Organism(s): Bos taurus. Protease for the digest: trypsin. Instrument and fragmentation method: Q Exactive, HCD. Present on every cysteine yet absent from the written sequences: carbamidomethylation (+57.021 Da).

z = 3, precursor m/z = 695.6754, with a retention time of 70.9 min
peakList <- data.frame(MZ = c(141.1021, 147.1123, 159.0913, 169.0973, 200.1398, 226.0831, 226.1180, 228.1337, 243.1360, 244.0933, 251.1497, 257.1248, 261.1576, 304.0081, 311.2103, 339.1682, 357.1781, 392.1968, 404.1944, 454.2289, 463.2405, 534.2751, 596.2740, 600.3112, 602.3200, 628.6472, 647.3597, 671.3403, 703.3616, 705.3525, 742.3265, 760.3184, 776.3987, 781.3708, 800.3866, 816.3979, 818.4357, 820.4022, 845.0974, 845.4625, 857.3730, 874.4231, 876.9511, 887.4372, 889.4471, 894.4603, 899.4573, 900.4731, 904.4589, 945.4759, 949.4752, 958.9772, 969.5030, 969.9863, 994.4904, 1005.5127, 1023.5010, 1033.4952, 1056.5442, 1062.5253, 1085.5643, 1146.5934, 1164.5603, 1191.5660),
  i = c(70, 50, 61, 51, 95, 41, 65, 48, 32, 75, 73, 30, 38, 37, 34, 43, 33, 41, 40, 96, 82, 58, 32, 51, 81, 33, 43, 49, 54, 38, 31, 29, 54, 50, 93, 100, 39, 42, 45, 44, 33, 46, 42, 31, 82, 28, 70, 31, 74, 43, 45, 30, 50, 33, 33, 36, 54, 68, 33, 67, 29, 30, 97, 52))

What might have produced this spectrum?
PAGLDPETLEYVEAHGTGTK
How sure: 0.99

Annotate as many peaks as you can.
y1 at 147.1123, y6 at 600.3112, y7 at 671.3403, y8 at 800.3866, y9 at 899.4573, y10 at 1062.5253, y11 at 1191.5660, y11²⁺ at 596.2740, y13²⁺ at 703.3616, y15²⁺ at 816.3979, y18²⁺ at 958.9772, y19²⁺ at 994.4904, b2 at 169.0973, b3 at 226.1180, b5 at 454.2289, b8 at 781.3708, b9 at 894.4603, b10 at 1023.5010, a2 at 141.1021, internal AGLD at 357.1781

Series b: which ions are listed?
b2, b3, b5, b8, b9 and b10.

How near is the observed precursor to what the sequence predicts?
Referenced to the computed m/z of 695.6760, the error is -0.9 ppm.

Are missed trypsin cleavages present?
Count: 0.